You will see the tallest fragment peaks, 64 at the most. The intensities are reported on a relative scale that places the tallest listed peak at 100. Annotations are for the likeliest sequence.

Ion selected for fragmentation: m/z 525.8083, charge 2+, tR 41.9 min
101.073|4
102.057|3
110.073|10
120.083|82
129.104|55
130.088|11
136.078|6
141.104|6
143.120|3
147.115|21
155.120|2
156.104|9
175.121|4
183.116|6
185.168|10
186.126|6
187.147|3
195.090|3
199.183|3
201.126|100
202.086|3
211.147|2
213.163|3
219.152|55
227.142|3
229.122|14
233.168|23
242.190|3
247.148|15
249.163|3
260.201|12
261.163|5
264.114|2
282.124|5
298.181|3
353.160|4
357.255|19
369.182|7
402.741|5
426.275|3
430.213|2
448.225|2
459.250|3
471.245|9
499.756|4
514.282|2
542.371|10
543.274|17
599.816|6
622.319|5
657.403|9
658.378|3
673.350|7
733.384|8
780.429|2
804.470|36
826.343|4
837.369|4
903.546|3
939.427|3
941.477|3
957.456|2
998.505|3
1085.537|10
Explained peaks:
ion	m/z
y1	147.115
y2	260.201
y3	357.255
y5	542.371
y6	657.403
y7	804.470
y7 2+	402.741
y8	903.546
b2	247.148
y1-H2O	129.104
y1-NH3	130.088
y2-H2O	242.190
a2	219.152
int(GK)	186.126
int(PL)	211.147
int(FDGK)	448.225
Imm-F	120.083
Peptide matches:
1. FVFDGKPLK [99%]
Modified residues: none
Molecular formula: C52H79N11O12
Calculated mass: 1049.5910 Da
Error: +10.5 ppm
Explained intensity: 50%
Cleavages seen: 7 of 8
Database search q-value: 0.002
Neutral mass: 1049.602 Da

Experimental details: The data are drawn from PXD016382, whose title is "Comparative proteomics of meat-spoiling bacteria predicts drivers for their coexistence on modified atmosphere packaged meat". Sample conditions: material: bacterial cells; medium: meat simulation medium; time: exponential growth phase. Protein cleavage by trypsin. Acquisition details: instrument Q Exactive HF-X, fragmentation HCD.